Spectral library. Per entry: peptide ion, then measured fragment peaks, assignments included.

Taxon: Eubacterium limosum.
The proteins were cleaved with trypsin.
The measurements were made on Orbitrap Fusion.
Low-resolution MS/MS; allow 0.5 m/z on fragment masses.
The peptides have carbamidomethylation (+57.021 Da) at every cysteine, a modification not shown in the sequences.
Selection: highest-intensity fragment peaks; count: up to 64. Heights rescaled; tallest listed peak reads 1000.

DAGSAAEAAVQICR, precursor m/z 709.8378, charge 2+
mz:335.17, ab:30, ion:y2;
mz:391.27, ab:36;
mz:448.31, ab:31, ion:y3;
mz:458.20, ab:30;
mz:486.14, ab:39;
mz:576.36, ab:79, ion:y4;
mz:577.30, ab:38, ion:y4 13C;
mz:601.32, ab:47;
mz:602.56, ab:40;
mz:608.34, ab:41;
mz:617.61, ab:30;
mz:623.36, ab:42;
mz:639.12, ab:52;
mz:640.09, ab:237;
mz:652.92, ab:35;
mz:657.57, ab:1000, ion:y5-H2O;
mz:658.45, ab:218, ion:y5-H2O 13C;
mz:659.14, ab:30;
mz:660.39, ab:40;
mz:661.49, ab:30;
mz:668.99, ab:35;
mz:670.04, ab:42;
mz:673.24, ab:28, ion:b8;
mz:674.91, ab:387;
mz:675.80, ab:527, ion:y5;
mz:676.99, ab:37, ion:y5 13C;
mz:677.91, ab:29;
mz:683.28, ab:53;
mz:684.11, ab:30;
mz:686.68, ab:32;
mz:687.66, ab:87;
mz:688.77, ab:68;
mz:692.03, ab:45;
mz:692.81, ab:31;
mz:698.47, ab:35;
mz:699.12, ab:40;
mz:701.00, ab:296, ion:p-H2O²⁺;
mz:701.88, ab:72;
mz:702.83, ab:47;
mz:744.06, ab:57;
mz:745.12, ab:47;
mz:790.40, ab:34;
mz:794.30, ab:79;
mz:817.45, ab:65, ion:y7;
mz:818.51, ab:49;
mz:835.49, ab:43;
mz:836.53, ab:52;
mz:843.46, ab:53, ion:b10;
mz:844.44, ab:28, ion:b10 13C;
mz:857.57, ab:39;
mz:885.09, ab:29;
mz:889.84, ab:30;
mz:934.48, ab:31;
mz:935.54, ab:95;
mz:943.30, ab:62;
mz:945.92, ab:32;
mz:946.59, ab:35, ion:y8;
mz:959.07, ab:36;
mz:971.60, ab:34, ion:b11;
mz:987.55, ab:30;
mz:992.85, ab:43;
mz:1030.44, ab:49;
mz:1034.58, ab:36;
mz:1105.59, ab:32
Confidence: 99%

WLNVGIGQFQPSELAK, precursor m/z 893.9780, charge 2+
mz:414.32, ab:101, ion:b3;
mz:485.48, ab:70, ion:a4;
mz:513.39, ab:86, ion:b4;
mz:553.27, ab:94, ion:b5-NH3;
mz:638.24, ab:123;
mz:644.40, ab:653, ion:y6;
mz:645.37, ab:136, ion:y6 13C;
mz:666.41, ab:292, ion:b6-NH3;
mz:683.44, ab:164, ion:b6;
mz:687.72, ab:58, ion:y13²⁺;
mz:735.00, ab:57;
mz:744.58, ab:360, ion:y14²⁺;
mz:755.41, ab:91, ion:y7-NH3;
mz:772.40, ab:271, ion:y7;
mz:773.37, ab:65, ion:y7 13C;
mz:820.50, ab:134;
mz:834.38, ab:68;
mz:840.05, ab:59;
mz:841.20, ab:161;
mz:843.56, ab:82;
mz:844.51, ab:71;
mz:850.78, ab:69;
mz:851.79, ab:137;
mz:856.61, ab:57;
mz:858.51, ab:734;
mz:859.32, ab:321;
mz:863.13, ab:103;
mz:867.35, ab:224;
mz:868.60, ab:299, ion:b8;
mz:869.40, ab:112, ion:b8 13C;
mz:871.16, ab:61;
mz:872.36, ab:1000;
mz:873.17, ab:254;
mz:876.20, ab:190;
mz:877.25, ab:155;
mz:878.53, ab:159;
mz:881.70, ab:82;
mz:884.68, ab:156;
mz:885.58, ab:250;
mz:919.59, ab:274, ion:y8;
mz:985.00, ab:65;
mz:998.63, ab:107, ion:b9-NH3;
mz:1012.60, ab:66;
mz:1015.64, ab:87, ion:b9;
mz:1047.62, ab:109, ion:y9;
mz:1048.82, ab:75;
mz:1085.17, ab:65;
mz:1104.64, ab:944, ion:y10;
mz:1105.68, ab:370, ion:y10 13C;
mz:1108.79, ab:63;
mz:1125.54, ab:62, ion:b10-H2O;
mz:1126.69, ab:261, ion:b10-NH3;
mz:1127.67, ab:89, ion:b10-NH3 13C;
mz:1133.05, ab:151;
mz:1133.97, ab:82;
mz:1143.62, ab:308, ion:b10;
mz:1144.62, ab:112, ion:b10 13C;
mz:1217.72, ab:181, ion:y11;
mz:1218.77, ab:85, ion:y11 13C;
mz:1274.74, ab:613, ion:y12;
mz:1275.74, ab:274, ion:y12 13C;
mz:1373.89, ab:166, ion:y13;
mz:1487.79, ab:123, ion:y14;
mz:1641.10, ab:89
Confidence: 99%

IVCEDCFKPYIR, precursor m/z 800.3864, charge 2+
mz:373.15, ab:46, ion:b3;
mz:402.33, ab:40;
mz:405.12, ab:79;
mz:451.23, ab:40, ion:y3;
mz:504.18, ab:42;
mz:548.33, ab:1000, ion:y4;
mz:549.40, ab:336, ion:y4 13C;
mz:550.25, ab:60;
mz:605.46, ab:43;
mz:614.42, ab:76, ion:y9²⁺;
mz:617.28, ab:61, ion:b5;
mz:651.96, ab:51;
mz:662.82, ab:76;
mz:670.33, ab:41;
mz:676.45, ab:166, ion:y5;
mz:677.36, ab:74, ion:y5 13C;
mz:685.66, ab:74;
mz:686.34, ab:104;
mz:694.56, ab:980, ion:y10²⁺;
mz:695.35, ab:177;
mz:703.54, ab:47;
mz:712.24, ab:84;
mz:713.20, ab:48;
mz:729.99, ab:86;
mz:743.73, ab:154, ion:y11²⁺;
mz:744.52, ab:92;
mz:748.53, ab:538;
mz:754.95, ab:48;
mz:765.37, ab:211;
mz:766.20, ab:150;
mz:768.18, ab:49;
mz:770.57, ab:47;
mz:774.31, ab:275;
mz:775.58, ab:69;
mz:777.46, ab:100, ion:b6;
mz:779.60, ab:79;
mz:781.04, ab:79;
mz:781.88, ab:44;
mz:782.67, ab:106;
mz:783.68, ab:80;
mz:784.78, ab:54;
mz:786.21, ab:79;
mz:791.34, ab:68;
mz:791.98, ab:112;
mz:792.73, ab:52;
mz:823.58, ab:80, ion:y6;
mz:824.29, ab:40;
mz:858.43, ab:54;
mz:924.40, ab:182, ion:b7;
mz:925.34, ab:100, ion:b7 13C;
mz:977.16, ab:212;
mz:983.54, ab:242, ion:y7;
mz:984.59, ab:125, ion:y7 13C;
mz:985.64, ab:46;
mz:1052.51, ab:111, ion:b8;
mz:1098.58, ab:181, ion:y8;
mz:1099.53, ab:97, ion:y8 13C;
mz:1100.39, ab:56;
mz:1227.74, ab:100, ion:y9;
mz:1228.68, ab:69, ion:y9 13C;
mz:1387.73, ab:114, ion:y10;
mz:1388.73, ab:83, ion:y10 13C;
mz:1425.77, ab:63, ion:b11;
mz:1426.69, ab:44, ion:b11 13C
Confidence: 99%